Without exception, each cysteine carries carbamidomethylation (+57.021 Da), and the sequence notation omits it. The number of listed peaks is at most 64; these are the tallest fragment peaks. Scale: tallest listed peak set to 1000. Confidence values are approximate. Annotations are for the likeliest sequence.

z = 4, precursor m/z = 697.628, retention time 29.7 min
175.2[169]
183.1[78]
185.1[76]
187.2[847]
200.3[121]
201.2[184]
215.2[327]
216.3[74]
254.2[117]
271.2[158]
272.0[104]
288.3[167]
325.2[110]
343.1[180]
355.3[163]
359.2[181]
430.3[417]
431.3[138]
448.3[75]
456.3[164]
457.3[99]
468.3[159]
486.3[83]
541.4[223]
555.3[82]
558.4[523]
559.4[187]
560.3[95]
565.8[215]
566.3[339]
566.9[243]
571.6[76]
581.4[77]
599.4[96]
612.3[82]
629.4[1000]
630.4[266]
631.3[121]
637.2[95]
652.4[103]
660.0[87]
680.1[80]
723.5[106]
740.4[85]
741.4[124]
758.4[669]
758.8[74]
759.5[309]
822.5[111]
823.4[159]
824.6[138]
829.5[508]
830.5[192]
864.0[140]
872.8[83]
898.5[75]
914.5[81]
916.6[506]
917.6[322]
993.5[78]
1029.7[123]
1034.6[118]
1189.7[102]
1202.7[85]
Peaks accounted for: 175.2: y1+ | 187.2: a2+ | 215.2: b2+ | 271.2: y2-NH3+ | 288.3: y2+ | 355.3: b4-H2O+ | 359.2: y3+ | 430.3: y4+ | 431.3: y4+ M+1 | 448.3: b9-H2O++ | 468.3: b5-H2O+ | 486.3: b5+ | 541.4: y5-NH3+ | 558.4: y5+ | 559.4: y5+ M+1 | 599.4: b6+ | 629.4: y6+ | 630.4: y6+ M+1 | 652.4: b7-H2O+ | 758.4: y7+ | 829.5: y8+ | 830.5: y8+ M+1 | 898.5: y9-H2O+ | 916.6: y9+ | 917.6: y9+ M+1 | 1029.7: y10+ | 1189.7: b11+
Putative peptide: TLTGLLAKDEM(+15.99)KVPSSALSAEAQAALR
ID confidence: almost certain
Lower-ranked matches: none in contention
Molecular formula: C119H207N33O41S | Intensity explained: 63% | Bonds covered: 14 of 26 | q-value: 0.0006 | Order not shown by the fragments: T1-L2, T3-L5, A7-M11, K12-A17

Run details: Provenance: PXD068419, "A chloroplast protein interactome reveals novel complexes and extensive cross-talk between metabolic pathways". Sample: Chlamydomonas reinhardtii. Sample details: material: cells; genotype: expressing Venus-3xFLAG-tagged chloroplast protein; treatment: anti-FLAG affinity purification; medium: TP medium, air bubbling, 150 umol photons m-2 s-1 light; extract: FLAG pull-down eluate, in-gel tryptic digest. For digestion, trypsin was used. The data come from Orbitrap Fusion Lumos. Expect fragment mass errors of up to 0.5 m/z.